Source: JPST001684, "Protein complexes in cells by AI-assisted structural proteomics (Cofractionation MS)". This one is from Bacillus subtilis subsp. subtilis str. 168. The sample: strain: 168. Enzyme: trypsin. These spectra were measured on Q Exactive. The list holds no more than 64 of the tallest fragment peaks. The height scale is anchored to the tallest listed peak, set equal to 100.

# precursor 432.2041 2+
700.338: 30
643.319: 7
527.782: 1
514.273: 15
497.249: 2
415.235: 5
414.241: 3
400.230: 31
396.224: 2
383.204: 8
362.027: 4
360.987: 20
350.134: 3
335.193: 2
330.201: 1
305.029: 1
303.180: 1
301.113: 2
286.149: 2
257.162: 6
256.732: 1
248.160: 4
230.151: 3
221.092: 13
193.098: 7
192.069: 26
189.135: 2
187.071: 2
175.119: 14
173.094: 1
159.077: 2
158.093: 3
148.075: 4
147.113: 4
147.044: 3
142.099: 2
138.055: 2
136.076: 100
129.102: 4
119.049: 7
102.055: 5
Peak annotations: 189.135 [y1 +R[Methyl]], 303.180 [y2 +N], 400.230 [y3 +P], 514.273 [y4 +N], 643.319 [y5 +E], 700.338 [y6 +G], 221.092 [b2 +YG], 350.134 [b3 +E], 286.149 [y2-NH3], 383.204 [y3-NH3], 497.249 [y4-NH3], 193.098 [a2], 159.077 [GE-CO internal], 187.071 [GE internal], 301.113 [GEN internal], 102.055 [imm. E], 136.076 [imm. Y]
Proposed peptide: YGENPNR[Methyl]
How sure: 0.65
Not ruled out: n/a
Measured neutral mass: 862.394 Da